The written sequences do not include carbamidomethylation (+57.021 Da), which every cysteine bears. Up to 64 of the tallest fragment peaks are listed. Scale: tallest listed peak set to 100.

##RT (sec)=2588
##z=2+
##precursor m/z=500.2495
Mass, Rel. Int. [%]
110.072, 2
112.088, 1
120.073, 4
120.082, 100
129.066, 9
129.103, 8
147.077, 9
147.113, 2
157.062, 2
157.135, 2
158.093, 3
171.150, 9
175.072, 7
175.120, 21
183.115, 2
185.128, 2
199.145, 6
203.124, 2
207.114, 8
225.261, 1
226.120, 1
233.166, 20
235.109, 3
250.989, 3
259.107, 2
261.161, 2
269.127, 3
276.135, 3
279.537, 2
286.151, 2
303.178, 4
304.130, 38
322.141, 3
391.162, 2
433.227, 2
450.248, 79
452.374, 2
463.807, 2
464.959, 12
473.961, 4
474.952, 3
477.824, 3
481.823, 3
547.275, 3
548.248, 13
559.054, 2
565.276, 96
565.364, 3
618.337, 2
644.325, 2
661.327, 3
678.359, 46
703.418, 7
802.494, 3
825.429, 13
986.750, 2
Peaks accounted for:
120.082,immonium F
565.276,y4
450.248,y3
678.359,y5
304.130,b3-H2O
175.120,y1
233.166,internal-FL-CO
825.429,y6
548.248,y4-NH3
147.077,a2
207.114,internal-SF-CO
175.072,b2
303.178,y2
322.141,b3
661.327,y5-NH3
235.109,internal-SF
276.135,internal-FQ
158.093,y1-NH3
261.161,internal-FL
157.062,b2-H2O
286.151,y2-NH3
391.162,internal-DFQ
112.088,immonium R-NH3
Candidates:
* SSFLDFQR (near certain, 99%)
Modified residues: none
Elemental formula: C45H66N12O14
Backbone bonds with an ion: 6 of 7
Taxon: Homo sapiens
Observed mass: 998.484 Da
Order taken from the database: none

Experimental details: Taxon: Homo sapiens. Peptides were generated by digestion with trypsin. Precursor fragmentation: HCD.